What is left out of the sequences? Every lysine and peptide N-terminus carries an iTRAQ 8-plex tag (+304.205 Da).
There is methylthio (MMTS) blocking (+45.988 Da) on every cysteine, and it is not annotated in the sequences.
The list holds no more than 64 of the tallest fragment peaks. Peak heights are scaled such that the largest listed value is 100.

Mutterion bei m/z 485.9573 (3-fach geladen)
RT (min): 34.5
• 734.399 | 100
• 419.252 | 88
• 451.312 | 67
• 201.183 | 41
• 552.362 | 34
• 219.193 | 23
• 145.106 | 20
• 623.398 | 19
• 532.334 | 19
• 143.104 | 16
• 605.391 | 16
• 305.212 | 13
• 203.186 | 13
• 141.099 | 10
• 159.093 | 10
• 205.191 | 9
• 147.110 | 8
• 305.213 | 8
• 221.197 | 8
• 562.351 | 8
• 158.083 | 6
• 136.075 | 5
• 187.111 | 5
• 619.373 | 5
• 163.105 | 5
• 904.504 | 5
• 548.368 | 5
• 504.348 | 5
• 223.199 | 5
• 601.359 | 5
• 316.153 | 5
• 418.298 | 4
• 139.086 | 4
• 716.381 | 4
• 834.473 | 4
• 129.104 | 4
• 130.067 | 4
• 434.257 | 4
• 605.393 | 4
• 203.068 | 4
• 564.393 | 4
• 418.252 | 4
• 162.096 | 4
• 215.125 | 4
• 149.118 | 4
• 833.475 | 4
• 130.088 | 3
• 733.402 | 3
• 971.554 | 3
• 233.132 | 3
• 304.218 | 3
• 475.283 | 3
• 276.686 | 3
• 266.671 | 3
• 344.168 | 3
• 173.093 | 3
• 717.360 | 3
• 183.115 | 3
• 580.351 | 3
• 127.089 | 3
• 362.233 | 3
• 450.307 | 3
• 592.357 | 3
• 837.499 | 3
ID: NLSDVATK
Estimated confidence: 99%
PTMs: only the fixed ones | Calculated mass: 1454.8554 Da | Bond coverage: 7 of 7 | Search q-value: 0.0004 | Taxon: Homo sapiens | Order not shown by the fragments: none
Peak labels:
734.399,b4
419.252,b1
451.312,y1
552.362,y2
623.398,y3
532.334,b2
305.212,whole tag
619.373,b3
904.504,b6
504.348,a2
601.359,b3-18
716.381,b4-18
605.393,y3-18
203.068,int(SD)
833.475,b5
276.686,y2^2
173.093,int(AT)
717.360,b4-17
837.499,y5

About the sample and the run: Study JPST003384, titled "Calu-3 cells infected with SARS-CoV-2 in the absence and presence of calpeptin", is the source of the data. Biological source: Homo sapiens. The sample: strain: Calu-3; material: cells. Proteolytic enzyme: trypsin. Instrument used: TripleTOF 5600.